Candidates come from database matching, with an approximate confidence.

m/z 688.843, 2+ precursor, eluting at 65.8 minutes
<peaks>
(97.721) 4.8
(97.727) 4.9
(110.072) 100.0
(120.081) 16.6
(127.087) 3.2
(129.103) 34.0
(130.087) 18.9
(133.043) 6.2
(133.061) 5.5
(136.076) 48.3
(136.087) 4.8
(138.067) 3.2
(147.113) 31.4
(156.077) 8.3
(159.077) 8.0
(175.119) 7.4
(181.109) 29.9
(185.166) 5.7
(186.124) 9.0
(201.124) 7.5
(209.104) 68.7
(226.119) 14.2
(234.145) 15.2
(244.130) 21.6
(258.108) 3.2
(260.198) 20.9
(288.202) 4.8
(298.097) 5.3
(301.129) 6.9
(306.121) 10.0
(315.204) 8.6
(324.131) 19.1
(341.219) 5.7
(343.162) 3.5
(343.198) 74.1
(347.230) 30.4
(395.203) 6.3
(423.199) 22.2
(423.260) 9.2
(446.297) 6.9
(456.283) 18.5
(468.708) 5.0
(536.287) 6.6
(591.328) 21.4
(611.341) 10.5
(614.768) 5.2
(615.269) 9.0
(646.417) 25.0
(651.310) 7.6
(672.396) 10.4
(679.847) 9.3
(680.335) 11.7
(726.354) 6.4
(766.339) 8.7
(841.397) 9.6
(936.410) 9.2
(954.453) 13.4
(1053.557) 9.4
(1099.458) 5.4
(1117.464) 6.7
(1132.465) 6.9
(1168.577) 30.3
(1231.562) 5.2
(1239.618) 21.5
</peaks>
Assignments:
147.11 y1
260.20 y2
423.26 y3
611.34 y5
841.40 y7
1053.56 y9
1168.58 y10
1239.62 y11
209.10 b2
324.13 b3
423.20 b4
536.29 b5
651.31 b6
766.34 b7
129.10 y1-H2O
130.09 y1-NH3
306.12 b3-H2O
936.41 b9-H2O
468.71 b9-H2O^2+
181.11 a2
395.20 a4
110.07 imm(H)
136.08 imm(Y)
Sequences that fit: {"HADVIDDTSYLK": "99%"}
Calculated mass: 1375.6620 Da | Share of listed intensity explained: 54% | Protein: Prohibitin (NEMVEDRAFT_v1g242223, A7S1L7) | Protein positions: 283-294 | Taxon: Nematostella vectensis | Observed mass: 1375.671 Da | Stretches of unproven order: T8-S9

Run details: Organism(s): Nematostella vectensis. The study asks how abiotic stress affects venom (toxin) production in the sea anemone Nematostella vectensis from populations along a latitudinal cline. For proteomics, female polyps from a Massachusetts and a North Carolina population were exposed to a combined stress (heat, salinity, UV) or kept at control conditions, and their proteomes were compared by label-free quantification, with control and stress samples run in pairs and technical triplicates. Experimental condition: material: whole polyps (3 females pooled); strain: North Carolina population; treatment: control (20 °C, normal conditions). The digestion used trypsin. Instrument used: Q Exactive. Fragmentation used: HCD.